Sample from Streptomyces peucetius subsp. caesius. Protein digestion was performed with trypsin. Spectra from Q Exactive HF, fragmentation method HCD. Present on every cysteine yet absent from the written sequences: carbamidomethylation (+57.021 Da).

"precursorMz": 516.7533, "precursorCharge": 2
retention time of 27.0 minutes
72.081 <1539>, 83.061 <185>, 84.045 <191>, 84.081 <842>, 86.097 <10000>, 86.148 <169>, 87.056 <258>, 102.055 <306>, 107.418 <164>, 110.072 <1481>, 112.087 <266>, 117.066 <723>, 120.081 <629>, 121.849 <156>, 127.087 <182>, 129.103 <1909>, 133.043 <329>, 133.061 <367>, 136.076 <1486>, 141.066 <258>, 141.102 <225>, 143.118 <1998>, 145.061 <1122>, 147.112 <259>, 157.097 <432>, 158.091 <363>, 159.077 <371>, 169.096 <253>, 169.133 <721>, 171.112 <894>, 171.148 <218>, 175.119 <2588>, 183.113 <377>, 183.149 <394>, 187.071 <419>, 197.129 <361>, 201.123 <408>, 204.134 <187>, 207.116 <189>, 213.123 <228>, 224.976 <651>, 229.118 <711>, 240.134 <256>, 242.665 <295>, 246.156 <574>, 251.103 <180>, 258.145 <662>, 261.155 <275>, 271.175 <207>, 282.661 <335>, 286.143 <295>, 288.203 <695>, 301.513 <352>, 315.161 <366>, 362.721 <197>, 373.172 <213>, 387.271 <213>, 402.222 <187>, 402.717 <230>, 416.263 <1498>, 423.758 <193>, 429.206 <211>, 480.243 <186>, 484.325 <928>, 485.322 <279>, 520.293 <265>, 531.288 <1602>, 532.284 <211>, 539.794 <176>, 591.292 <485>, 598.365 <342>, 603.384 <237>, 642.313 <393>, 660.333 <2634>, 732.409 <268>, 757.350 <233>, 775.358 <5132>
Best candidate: SGLDEDQLR (0.99)
Formula: C41H69N13O18
Precursor error: +3.6 ppm
Backbone bonds with an ion: 7 of 8
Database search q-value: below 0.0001
Neutral mass: 1031.492 Da
Fragment ions:
y1+	175.12
y2+	288.20
y3+	416.26
y4+	531.29
y5+	660.33
y6+	775.36
b2+	145.06
b3+	258.15
b4+	373.17
y1-NH3+	158.09
y2-NH3+	271.18
y6-H2O+	757.35
b3-H2O+	240.13
a2+	117.07
int GL-CO	143.12
int GL	171.11
int LD-CO	201.12
int LD	229.12
Imm-E-H2O	84.05
Imm-L/I	86.10
Imm-E	102.06
Imm-R-NH3	112.09